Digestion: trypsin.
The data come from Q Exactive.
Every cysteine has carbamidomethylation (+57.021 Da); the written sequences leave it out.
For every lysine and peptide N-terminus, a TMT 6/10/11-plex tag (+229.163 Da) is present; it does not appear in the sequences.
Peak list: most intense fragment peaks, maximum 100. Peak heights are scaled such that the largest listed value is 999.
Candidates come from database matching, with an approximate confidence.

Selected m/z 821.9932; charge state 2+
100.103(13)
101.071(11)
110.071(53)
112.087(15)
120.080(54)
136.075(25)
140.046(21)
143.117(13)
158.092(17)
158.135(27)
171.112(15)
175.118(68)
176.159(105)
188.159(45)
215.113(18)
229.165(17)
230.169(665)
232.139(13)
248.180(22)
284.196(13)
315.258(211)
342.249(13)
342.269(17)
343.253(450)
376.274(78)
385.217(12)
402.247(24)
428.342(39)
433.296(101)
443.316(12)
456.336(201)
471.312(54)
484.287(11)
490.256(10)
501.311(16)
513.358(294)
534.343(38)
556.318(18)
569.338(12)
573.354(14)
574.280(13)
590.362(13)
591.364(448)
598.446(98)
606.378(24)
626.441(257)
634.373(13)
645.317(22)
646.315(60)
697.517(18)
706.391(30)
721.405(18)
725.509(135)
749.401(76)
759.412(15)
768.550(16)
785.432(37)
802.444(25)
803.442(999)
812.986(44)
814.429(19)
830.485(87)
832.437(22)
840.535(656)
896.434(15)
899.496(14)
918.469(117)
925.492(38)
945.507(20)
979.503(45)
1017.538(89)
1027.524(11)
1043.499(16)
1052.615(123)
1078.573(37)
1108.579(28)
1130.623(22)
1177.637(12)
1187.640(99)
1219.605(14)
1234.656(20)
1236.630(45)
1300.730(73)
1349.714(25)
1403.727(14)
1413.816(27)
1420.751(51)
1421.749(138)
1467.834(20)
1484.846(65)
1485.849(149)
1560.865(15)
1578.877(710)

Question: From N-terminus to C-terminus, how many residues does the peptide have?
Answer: A total of 12 residues.

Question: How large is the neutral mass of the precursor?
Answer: 1641.972 Da, from (m/z − 1.00728) × 2.

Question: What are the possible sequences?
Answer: LLGIVDPN[+0.9840]GTGK
Est. probability: 0.99

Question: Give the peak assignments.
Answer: {"int LG-CO": 143.117, "int LG": 171.112, "tag ion": 230.169, "int LGI": 284.196, "a1": 315.258, "b1": 343.253, "y1": 376.274, "a2": 428.342, "y2": 433.296, "b2": 456.336, "b3": 513.358, "y3": 534.343, "y4-H2O": 573.354, "y4": 591.364, "a4": 598.446, "b4": 626.441, "a5": 697.517, "y5": 706.391, "b5": 725.509, "y6-H2O": 785.432, "y6": 803.442, "prec-H2O^2+": 812.986, "b6": 840.535, "y7": 918.469, "y8": 1017.538, "b8": 1052.615, "y9": 1130.623, "y10": 1187.640, "y11": 1300.730}